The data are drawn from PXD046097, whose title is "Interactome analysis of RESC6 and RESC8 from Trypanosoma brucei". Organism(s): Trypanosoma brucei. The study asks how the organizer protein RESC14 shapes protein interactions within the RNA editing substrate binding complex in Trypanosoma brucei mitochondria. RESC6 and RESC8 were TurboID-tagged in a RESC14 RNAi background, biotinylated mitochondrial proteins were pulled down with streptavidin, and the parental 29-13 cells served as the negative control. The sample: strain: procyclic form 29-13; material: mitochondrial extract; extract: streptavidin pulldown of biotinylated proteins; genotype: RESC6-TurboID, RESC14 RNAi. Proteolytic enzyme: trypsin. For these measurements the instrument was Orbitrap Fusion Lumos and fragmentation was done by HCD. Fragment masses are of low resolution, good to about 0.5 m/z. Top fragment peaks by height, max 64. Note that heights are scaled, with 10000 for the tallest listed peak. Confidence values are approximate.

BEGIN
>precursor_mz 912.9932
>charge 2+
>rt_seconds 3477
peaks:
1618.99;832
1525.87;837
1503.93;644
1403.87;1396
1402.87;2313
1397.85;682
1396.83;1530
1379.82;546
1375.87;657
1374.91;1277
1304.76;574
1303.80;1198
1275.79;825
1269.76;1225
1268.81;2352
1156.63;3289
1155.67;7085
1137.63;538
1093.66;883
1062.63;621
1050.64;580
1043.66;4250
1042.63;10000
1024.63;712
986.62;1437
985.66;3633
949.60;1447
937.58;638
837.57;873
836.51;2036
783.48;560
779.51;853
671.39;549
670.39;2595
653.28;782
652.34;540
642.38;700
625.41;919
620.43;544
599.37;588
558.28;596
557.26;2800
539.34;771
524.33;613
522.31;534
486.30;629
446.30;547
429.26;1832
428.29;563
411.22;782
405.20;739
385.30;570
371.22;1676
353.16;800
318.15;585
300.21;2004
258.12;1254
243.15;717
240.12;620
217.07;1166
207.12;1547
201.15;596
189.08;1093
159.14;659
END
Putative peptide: ADIEQILGPRPIVTDTS [secure]
Modifications: none | Calculated mass: 1823.9629 Da | Error: +4.9 ppm | Bonds covered: 12 of 16 | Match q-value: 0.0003 | Observed mass: 1823.972 Da | Residues the ladder does not order: A1-I3, P11-I12, T16-S17
Ion assignments: a2 = 159.14 | y2-H2O = 189.08 | y2 = 207.12 | b3 = 300.21 | y4-H2O = 405.20 | b4-H2O = 411.22 | b4 = 429.26 | y5 = 522.31 | b5-H2O = 539.34 | b5 = 557.26 | b5 13C = 558.28 | a6 = 642.38 | b6-H2O = 652.34 | b6-NH3 = 653.28 | b6 = 670.39 | b6 13C = 671.39 | b7 = 783.48 | b9 = 937.58 | y9 = 985.66 | y9 13C = 986.62 | y10-H2O = 1024.63 | y10 = 1042.63 | y10 13C = 1043.66 | b10 = 1093.66 | y11-H2O = 1137.63 | y11 = 1155.67 | y11 13C = 1156.63 | y12 = 1268.81 | y12 13C = 1269.76 | a12 = 1275.79 | b12 = 1303.80 | b12 13C = 1304.76 | a13 = 1374.91 | y13-NH3 = 1379.82 | y13 = 1396.83 | y13 13C = 1397.85 | b13 = 1402.87 | b13 13C = 1403.87 | b14 = 1503.93 | y14 = 1525.87 | b15 = 1618.99